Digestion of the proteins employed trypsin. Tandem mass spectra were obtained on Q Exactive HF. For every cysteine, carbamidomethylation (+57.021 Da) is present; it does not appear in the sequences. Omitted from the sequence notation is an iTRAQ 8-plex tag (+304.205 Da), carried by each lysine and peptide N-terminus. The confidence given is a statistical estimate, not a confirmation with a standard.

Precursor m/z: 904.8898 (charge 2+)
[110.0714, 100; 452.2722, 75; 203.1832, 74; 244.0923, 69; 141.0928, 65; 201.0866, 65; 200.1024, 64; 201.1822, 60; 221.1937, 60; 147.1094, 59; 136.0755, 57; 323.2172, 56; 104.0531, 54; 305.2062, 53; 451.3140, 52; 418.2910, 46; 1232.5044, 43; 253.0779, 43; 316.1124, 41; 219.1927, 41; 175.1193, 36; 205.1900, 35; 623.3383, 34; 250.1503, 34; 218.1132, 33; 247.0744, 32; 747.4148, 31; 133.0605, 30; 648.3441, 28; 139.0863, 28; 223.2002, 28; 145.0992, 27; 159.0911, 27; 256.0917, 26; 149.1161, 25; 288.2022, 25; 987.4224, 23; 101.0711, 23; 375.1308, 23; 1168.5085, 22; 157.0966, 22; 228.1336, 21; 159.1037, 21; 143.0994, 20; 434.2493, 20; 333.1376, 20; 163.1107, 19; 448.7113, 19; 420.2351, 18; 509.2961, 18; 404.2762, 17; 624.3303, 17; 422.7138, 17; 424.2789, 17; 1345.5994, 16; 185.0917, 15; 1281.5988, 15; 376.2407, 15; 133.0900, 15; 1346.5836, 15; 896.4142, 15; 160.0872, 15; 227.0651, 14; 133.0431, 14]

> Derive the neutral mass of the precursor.
The calculation (m/z − 1.00728) × 2 returns 1807.765 Da.

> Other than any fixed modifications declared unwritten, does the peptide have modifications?
Yes: oxidation on M4.

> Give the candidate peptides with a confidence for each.
#1 FGNM[Oxidation]GCMGGLMDQA (98%)

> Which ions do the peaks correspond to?
218.1132 (y2 +QA); 333.1376 (y3 +D); 452.2722 (b1 +F); 509.2961 (b2 +G); 623.3383 (b3 +N); 987.4224 (b6 +M[Oxidation]GC); 1232.5044 (b9 +MGG); 1345.5994 (b10 +L); 200.1024 (y2-H2O); 201.0866 (y2-NH3); 316.1124 (y3-NH3); 1168.5085 (b9-CH4SO); 424.2789 (a1); 228.1336 (internal GGL); 375.1308 (internal MDQ); 101.0711 (imm. Q); 104.0531 (imm. M); 133.0431 (imm. C(cam))

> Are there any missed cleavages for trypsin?
Zero.

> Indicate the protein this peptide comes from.
Cathepsin l (C7M84_007518, A0A423TC40), residues 270 to 283; number of other genes with the same peptide: 4.

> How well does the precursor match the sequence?
By calculation the m/z is 904.8907, which means an error of -1.0 ppm.